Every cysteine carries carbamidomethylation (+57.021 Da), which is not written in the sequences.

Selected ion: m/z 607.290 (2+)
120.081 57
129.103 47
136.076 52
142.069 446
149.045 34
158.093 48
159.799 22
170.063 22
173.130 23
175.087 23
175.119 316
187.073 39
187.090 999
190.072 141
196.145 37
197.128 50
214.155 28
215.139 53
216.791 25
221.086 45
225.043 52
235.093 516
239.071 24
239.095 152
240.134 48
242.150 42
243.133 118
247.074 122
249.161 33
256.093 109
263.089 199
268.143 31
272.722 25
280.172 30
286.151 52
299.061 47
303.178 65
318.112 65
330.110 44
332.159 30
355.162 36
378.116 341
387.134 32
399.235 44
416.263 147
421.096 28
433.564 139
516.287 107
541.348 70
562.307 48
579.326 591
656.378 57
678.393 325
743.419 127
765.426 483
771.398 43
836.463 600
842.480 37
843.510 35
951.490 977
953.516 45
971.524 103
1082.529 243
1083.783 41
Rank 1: MMDASVYLQR
How sure: 99%
Mods: none | Molecular formula: C51H84N14O16S2 | Calculated mass: 1212.5631 Da | Bond coverage: 9 of 9 | Protein's organism: Homo sapiens | Residues whose order the peaks leave open: none
Fragment matches:
120.081 57 ?
129.103 47 ?
136.076 52 Y immonium
142.069 446 ?
149.045 34 ?
158.093 48 y1-17
159.799 22 ?
170.063 22 ?
173.130 23 ?
175.087 23 ?
175.119 316 y1
187.073 39 int(DA)
187.090 999 ?
190.072 141 ?
196.145 37 ?
197.128 50 ?
214.155 28 int(LQ-28)
215.139 53 ?
216.791 25 ?
221.086 45 ?
225.043 52 ?
235.093 516 a2
239.071 24 ?
239.095 152 ?
240.134 48 ?
242.150 42 int(LQ)
243.133 118 ?
247.074 122 int(MD)
249.161 33 ?
256.093 109 ?
263.089 199 b2
268.143 31 ?
272.722 25 ?
280.172 30 ?
286.151 52 y2-17
299.061 47 ?
303.178 65 y2
318.112 65 int(MDA)
330.110 44 ?
332.159 30 ?
355.162 36 ?
378.116 341 b3
387.134 32 ?
399.235 44 y3-17
416.263 147 y3
421.096 28 ?
433.564 139 ?
516.287 107 ?
541.348 70 ?
562.307 48 ?
579.326 591 y4
656.378 57 ?
678.393 325 y5
743.419 127 ?
765.426 483 y6
771.398 43 ?
836.463 600 y7
842.480 37 ?
843.510 35 ?
951.490 977 y8
953.516 45 ?
971.524 103 ?
1082.529 243 y9
1083.783 41 ?

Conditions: Taxon: Homo sapiens. The protease used was trypsin. The experiment used HCD for fragmentation.